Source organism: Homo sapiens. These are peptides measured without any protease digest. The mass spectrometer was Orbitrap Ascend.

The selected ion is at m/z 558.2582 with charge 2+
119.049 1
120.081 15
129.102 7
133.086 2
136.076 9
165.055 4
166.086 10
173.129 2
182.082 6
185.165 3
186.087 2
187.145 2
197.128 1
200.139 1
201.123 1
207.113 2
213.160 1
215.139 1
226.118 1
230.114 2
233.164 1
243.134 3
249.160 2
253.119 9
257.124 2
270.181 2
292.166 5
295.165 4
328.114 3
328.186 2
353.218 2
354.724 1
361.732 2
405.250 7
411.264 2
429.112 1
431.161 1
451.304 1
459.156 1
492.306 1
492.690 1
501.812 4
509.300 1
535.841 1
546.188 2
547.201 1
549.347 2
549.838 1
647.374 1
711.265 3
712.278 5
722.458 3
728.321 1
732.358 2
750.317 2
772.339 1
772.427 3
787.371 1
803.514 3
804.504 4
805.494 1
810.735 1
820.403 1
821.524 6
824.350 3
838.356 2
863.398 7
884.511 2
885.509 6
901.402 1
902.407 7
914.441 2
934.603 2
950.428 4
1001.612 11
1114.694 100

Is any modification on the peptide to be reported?
None.

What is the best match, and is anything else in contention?
1. YKIPDDMSF (secure)

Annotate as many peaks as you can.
{"120.081": "imm(F)", "166.086": "y1", "253.119": "y2", "136.076": "imm(Y)", "405.250": "b3", "863.398": "b7", "292.166": "b2", "950.428": "b8", "328.114": "internal PDD", "824.350": "y7", "711.265": "y6", "546.188": "internal PDDMS", "732.358": "b6", "459.156": "internal PDDM"}